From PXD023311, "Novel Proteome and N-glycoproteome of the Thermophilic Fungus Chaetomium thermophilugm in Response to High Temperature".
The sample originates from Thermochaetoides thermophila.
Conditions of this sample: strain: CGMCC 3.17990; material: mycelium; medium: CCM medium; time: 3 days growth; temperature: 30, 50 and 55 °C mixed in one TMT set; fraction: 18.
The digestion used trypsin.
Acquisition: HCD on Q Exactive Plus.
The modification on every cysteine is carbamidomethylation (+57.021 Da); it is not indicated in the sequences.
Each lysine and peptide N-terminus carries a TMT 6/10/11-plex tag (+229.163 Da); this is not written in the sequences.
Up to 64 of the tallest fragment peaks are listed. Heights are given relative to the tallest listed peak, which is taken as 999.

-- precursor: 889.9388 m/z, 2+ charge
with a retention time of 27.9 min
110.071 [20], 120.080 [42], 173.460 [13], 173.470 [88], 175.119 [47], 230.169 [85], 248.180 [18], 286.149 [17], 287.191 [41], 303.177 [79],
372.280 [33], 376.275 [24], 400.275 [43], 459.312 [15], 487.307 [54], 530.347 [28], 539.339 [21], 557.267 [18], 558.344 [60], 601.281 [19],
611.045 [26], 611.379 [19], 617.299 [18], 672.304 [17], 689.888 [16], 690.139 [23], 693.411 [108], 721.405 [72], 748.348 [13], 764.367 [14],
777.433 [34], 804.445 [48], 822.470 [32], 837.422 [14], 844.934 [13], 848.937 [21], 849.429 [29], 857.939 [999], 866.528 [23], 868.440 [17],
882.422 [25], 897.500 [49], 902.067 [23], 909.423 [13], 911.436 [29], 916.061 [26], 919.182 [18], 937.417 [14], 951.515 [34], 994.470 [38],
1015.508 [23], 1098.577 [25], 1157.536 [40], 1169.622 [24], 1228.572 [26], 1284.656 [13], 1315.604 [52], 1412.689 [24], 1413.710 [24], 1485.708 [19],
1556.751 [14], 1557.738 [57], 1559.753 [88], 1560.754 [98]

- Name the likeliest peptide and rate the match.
  1. GLSAYM[Oxidation]FFANEQR (99%)

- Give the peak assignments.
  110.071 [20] ?, 120.080 [42] Imm-F, 173.460 [13] ?, 173.470 [88] ?, 175.119 [47] y1, 230.169 [85] whole tag, 248.180 [18] ?, 286.149 [17] y2-NH3, 287.191 [41] b1, 303.177 [79] y2,
372.280 [33] a2, 376.275 [24] ?, 400.275 [43] b2, 459.312 [15] a3, 487.307 [54] b3, 530.347 [28] a4, 539.339 [21] ?, 557.267 [18] ?, 558.344 [60] b4, 601.281 [19] ?,
611.045 [26] ?, 611.379 [19] ?, 617.299 [18] y5, 672.304 [17] ?, 689.888 [16] ?, 690.139 [23] ?, 693.411 [108] a5, 721.405 [72] b5, 748.348 [13] ?, 764.367 [14] y6,
777.433 [34] ?, 804.445 [48] b6-CH4SO, 822.470 [32] ?, 837.422 [14] ?, 844.934 [13] ?, 848.937 [21] ?, 849.429 [29] ?, 857.939 [999] p-CH4SO²⁺, 866.528 [23] ?, 868.440 [17] b6,
882.422 [25] ?, 897.500 [49] ?, 902.067 [23] ?, 909.423 [13] ?, 911.436 [29] y7, 916.061 [26] ?, 919.182 [18] ?, 937.417 [14] ?, 951.515 [34] b7-CH4SO, 994.470 [38] y8-CH4SO,
1015.508 [23] b7, 1098.577 [25] b8-CH4SO, 1157.536 [40] y9-CH4SO, 1169.622 [24] b9-CH4SO, 1228.572 [26] y10-CH4SO, 1284.656 [13] ?, 1315.604 [52] y11-CH4SO, 1412.689 [24] ?, 1413.710 [24] ?, 1485.708 [19] ?,
1556.751 [14] ?, 1557.738 [57] ?, 1559.753 [88] ?, 1560.754 [98] ?

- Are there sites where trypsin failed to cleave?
  No, none.

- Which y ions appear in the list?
  y1, y2, y5, y6 and y7.